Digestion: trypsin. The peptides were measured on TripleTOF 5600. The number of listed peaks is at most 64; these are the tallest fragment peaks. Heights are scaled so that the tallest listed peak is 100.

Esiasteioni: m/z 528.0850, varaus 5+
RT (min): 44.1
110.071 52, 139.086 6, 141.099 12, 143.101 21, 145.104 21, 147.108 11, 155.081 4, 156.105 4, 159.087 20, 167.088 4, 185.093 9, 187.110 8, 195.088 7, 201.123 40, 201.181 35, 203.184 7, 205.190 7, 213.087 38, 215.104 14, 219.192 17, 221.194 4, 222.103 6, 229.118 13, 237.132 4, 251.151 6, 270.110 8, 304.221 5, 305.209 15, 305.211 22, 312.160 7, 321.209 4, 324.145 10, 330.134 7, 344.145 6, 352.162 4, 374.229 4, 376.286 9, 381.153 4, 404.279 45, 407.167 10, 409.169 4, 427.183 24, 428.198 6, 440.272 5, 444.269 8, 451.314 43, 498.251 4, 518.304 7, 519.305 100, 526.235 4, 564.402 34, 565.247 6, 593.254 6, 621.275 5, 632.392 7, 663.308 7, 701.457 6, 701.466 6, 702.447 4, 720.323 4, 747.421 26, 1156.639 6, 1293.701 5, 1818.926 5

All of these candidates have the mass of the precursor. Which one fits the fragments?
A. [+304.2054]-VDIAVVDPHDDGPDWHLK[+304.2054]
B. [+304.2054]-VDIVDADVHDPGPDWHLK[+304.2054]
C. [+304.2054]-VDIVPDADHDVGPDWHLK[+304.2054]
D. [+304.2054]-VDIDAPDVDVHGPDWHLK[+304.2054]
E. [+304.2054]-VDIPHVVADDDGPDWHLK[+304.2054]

Answer: D

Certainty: 0.99
Explained peaks: [(110.071, "imm. H"), (155.081, "internal GP"), (185.093, "internal PD-CO"), (195.088, "internal HG"), (201.123, "internal DI-CO"), (213.087, "internal PD"), (229.118, "internal DI"), (237.132, "internal VH"), (251.151, "internal HL"), (270.110, "internal GPD"), (305.211, "cleaved tag"), (324.145, "internal WH"), (344.145, "internal DID"), (352.162, "internal DVH"), (376.286, "a1"), (404.279, "b1"), (407.167, "internal HGPD"), (427.183, "internal PDVD"), (444.269, "y4++"), (451.314, "y1"), (519.305, "b2"), (564.402, "y2"), (632.392, "b3"), (663.308, "internal PDVDVH"), (701.457, "y3"), (747.421, "b4"), (1156.639, "y7"), (1293.701, "y8"), (1818.926, "y13")]